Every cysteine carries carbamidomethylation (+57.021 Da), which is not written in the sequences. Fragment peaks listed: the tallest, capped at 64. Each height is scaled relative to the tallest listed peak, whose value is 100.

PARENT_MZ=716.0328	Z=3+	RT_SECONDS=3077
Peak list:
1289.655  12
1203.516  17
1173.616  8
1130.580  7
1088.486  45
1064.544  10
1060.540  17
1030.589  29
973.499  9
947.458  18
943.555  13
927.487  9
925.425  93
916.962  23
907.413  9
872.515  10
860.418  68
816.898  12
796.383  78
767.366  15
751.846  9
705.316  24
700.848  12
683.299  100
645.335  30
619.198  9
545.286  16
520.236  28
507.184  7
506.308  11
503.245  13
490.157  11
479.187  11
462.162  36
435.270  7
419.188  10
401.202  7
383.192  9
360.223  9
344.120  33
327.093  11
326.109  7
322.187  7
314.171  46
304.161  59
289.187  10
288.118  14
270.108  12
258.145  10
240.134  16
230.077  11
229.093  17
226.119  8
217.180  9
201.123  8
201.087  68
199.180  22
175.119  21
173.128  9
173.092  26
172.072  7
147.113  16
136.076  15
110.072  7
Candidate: AELISVDEPQHSTELHAAAK (confidence 0.99)
Modifications: none; Molecular formula: C92H148N26O33; Precursor mass error: +3.0 ppm; Matched intensity: 30%; Cleavages seen: 11 of 19; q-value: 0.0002; Protein match: Aromatic amino acid aminotransferase and related proteins (A0A0F7SUL7); Position in protein: 17-36; Organism: Phaffia rhodozyma; Observed mass: 2145.077 Da; Order not fixed by the main ion series: A1-E2, D7-E8, P9-Q10, S12-H16
Marked peaks:
imm. H: 110.072
y1: 147.113
a2: 173.092
b2: 201.087
y2-17: 201.123
y3: 289.187
b3: 314.171
LHA internal: 322.187
y4: 360.223
y12(2+): 645.335
y13-18(2+): 700.848
y14(2+): 767.366
y15(2+): 816.898
y16(2+): 860.418
y17(2+): 916.962
y9: 927.487
y18(2+): 973.499
y10: 1064.544
y12: 1289.655
Likely interfering peptide: GGNDYEIYTDER, charge 2, m/z 716.31; its peaks: y1 175.119, b3 229.093, y2 304.161, b4 344.120, y3 419.188, b5 507.184, y4 520.236, y5 683.299, y6 796.383, y7 925.425, y8 1088.486, y9 1203.516

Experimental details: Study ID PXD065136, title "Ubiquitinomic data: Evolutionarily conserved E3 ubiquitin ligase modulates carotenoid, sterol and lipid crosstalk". The sample comes from Phaffia rhodozyma. Experimental condition: strain: CBS 6938; genotype: wild type; material: cells; time: 12 h culture; extract: K-ε-GG ubiquitin remnant peptide enrichment. Enzymatic digestion was performed using trypsin. Tandem mass spectra were obtained on Q Exactive HF-X by means of HCD fragmentation.